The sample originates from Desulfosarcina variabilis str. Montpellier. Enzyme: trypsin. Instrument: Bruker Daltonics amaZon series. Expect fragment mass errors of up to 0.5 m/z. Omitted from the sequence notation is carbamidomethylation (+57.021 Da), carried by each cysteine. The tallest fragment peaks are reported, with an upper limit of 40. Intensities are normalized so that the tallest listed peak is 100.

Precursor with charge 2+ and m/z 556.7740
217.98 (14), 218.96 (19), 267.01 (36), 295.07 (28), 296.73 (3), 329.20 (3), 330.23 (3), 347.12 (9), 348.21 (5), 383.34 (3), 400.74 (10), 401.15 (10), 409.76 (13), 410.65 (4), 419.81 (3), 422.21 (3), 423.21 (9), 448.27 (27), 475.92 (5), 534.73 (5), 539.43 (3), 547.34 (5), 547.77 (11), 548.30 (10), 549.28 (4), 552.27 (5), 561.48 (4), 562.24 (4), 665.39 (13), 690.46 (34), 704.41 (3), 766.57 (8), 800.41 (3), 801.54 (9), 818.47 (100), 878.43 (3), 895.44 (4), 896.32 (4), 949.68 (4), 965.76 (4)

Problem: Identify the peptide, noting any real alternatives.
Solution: YMQEITEAK (near certain, 99%)

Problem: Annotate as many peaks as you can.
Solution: 267.01 (a2+), 295.07 (b2+), 329.20 (y3-H2O+), 347.12 (y3+), 400.74 (y7-H2O++), 409.76 (y7++), 423.21 (b3+), 448.27 (y4+), 547.77 (parent-H2O++), 552.27 (b4+), 561.48 (y5+), 665.39 (b5+), 690.46 (y6+), 800.41 (y7-H2O+), 801.54 (y7-NH3+), 818.47 (y7+), 878.43 (b7-NH3+), 895.44 (b7+)

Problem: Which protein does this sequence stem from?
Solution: GAF domain-containing protein (DSCO28_54940, A0A5K7ZXH0, Desulfosarcina ovata), residues 76 to 84.

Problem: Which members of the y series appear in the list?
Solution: y3, y4, y5, y6 and y7.

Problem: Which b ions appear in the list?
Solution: b2, b3, b4, b5 and b7.

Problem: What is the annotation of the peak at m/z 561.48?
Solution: Identity of m/z 561.48: y5+ - the last 5 residues (ITEAK), charge 1+.